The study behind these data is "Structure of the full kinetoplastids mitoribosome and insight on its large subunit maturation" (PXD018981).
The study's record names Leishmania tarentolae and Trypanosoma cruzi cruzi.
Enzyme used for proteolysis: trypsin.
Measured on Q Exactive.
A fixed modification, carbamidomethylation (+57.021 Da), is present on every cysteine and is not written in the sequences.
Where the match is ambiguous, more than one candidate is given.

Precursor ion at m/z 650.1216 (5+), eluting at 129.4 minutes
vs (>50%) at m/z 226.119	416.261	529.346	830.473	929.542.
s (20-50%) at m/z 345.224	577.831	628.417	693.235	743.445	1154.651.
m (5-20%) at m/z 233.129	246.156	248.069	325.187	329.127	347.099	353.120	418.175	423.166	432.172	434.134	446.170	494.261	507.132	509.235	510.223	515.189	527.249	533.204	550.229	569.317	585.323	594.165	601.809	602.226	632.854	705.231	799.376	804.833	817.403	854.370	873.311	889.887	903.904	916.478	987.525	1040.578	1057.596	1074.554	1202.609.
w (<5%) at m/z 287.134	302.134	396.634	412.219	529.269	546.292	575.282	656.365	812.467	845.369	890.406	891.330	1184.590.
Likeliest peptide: VSCADCPTPYAKDLEVASQPQVSDVLAVAR (high)
Mods: only the fixed ones
Elemental formula: C138H224N38O48S2
Error: +0.6 ppm
Explained intensity: 76%
Organism: Trypanosoma cruzi
Precursor neutral mass: 3245.572 Da
Fragment annotation:
ion	m/z
int. QP	226.119
y2	246.156
int. SC	248.069
int. ASQ	287.134
int. VSD	302.134
int. PQV	325.187
b3-H2O	329.127
y3	345.224
int. PQVS	412.219
y4	416.261
b4	418.175
int. SCAD	434.134
int. CADC	507.132
b5-H2O	515.189
int. PQVSD	527.249
y5	529.346
b5	533.204
y11-NH3^2	569.317
int. PYAKD	575.282
y11^2	577.831
y6	628.417
y12-H2O^2	632.854
b6	693.235
y7	743.445
y8-H2O	812.467
y8	830.473
b15-H2O^2	845.369
b15^2	854.370
b8	891.330
b16^2	903.904
y9	929.542
y10-NH3	1040.578
y10	1057.596
y11	1154.651